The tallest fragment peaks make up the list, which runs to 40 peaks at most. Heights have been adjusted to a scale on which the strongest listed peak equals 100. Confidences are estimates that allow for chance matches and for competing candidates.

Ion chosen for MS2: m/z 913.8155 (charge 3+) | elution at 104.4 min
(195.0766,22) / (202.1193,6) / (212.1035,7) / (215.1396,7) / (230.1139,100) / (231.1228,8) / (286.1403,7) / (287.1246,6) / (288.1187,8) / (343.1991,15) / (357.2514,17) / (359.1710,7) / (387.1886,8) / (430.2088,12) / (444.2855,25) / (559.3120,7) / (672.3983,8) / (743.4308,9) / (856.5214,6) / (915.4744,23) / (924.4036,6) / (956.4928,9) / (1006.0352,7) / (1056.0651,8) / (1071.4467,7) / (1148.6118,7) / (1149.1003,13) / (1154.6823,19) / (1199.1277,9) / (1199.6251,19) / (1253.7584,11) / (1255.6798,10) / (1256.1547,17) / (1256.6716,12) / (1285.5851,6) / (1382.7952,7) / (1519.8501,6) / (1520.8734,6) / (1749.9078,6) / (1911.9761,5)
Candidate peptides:
- TQLTGEVVYNDHEVGLQIALDSPIK - very high
PTMs: none | Formula: C121H195N31O41 | Monoisotopic mass: 2738.4127 Da | Error: +4.4 ppm | Share of listed intensity explained: 68% | Backbone bonds with an ion: 15 of 24 | Precursor neutral mass: 2738.425 Da | Residues whose order the peaks leave open: T1-Q2, G5-V7, Y9-D11, G15-Q17, P23-K25
Fragment assignments: a2 at 202.1193 | b2-H2O at 212.1035 | internal LT at 215.1396 | b2 at 230.1139 | internal GEV at 286.1403 | internal TGE at 288.1187 | b3 at 343.1991 | y3 at 357.2514 | internal TGEV at 387.1886 | y4 at 444.2855 | y5 at 559.3120 | y6 at 672.3983 | y7 at 743.4308 | y8 at 856.5214 | y17^2 at 956.4928 | y18^2 at 1006.0352 | y21^2 at 1148.6118 | y11 at 1154.6823 | y22^2 at 1199.1277 | y22^2 M+1 at 1199.6251 | y12 at 1253.7584 | y23^2 at 1255.6798 | y13 at 1382.7952 | y14 at 1519.8501 | y17 at 1911.9761

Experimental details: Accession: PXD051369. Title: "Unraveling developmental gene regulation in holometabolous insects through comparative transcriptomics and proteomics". Sample origin: Bombyx mori. Sample conditions: material: whole animal; time: egg, freshly laid (white); stage: egg. Proteins were subjected to digestion with trypsin. Instrument and fragmentation method: Orbitrap Exploris 480, HCD.